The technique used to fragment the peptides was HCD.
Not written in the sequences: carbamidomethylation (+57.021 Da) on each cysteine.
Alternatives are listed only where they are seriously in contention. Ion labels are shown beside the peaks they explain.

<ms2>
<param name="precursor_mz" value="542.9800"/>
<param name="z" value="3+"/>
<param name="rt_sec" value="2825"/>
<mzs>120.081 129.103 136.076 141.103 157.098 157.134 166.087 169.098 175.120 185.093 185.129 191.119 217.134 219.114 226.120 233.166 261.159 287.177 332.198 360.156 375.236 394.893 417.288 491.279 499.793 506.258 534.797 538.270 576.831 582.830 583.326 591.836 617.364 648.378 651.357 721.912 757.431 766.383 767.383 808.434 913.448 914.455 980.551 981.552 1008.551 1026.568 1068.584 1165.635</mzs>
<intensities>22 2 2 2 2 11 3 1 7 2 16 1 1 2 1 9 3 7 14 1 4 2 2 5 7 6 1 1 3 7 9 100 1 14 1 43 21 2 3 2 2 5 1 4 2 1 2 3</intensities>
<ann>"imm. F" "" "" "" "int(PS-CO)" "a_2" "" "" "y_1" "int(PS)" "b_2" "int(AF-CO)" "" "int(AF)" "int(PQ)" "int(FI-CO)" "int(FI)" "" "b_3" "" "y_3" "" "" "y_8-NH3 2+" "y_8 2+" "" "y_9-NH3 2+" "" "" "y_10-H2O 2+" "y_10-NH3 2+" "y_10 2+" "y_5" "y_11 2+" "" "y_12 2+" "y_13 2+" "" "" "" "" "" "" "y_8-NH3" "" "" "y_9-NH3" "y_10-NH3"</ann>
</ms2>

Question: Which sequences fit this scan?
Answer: IAFIPSPQRLESIR
Reliability: 0.90
Other possibilities: none close

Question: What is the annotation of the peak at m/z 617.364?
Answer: Assignment for m/z 617.364: y_5, i.e. the last 5 residues (LESIR), charge 1+.

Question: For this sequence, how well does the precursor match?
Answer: Error in ppm: -4.4 (calculated m/z 542.9824).

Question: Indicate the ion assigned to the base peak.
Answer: m/z 591.836 is assigned as y_10 2+, that is, the last 10 residues (PSPQRLESIR), charge 2+.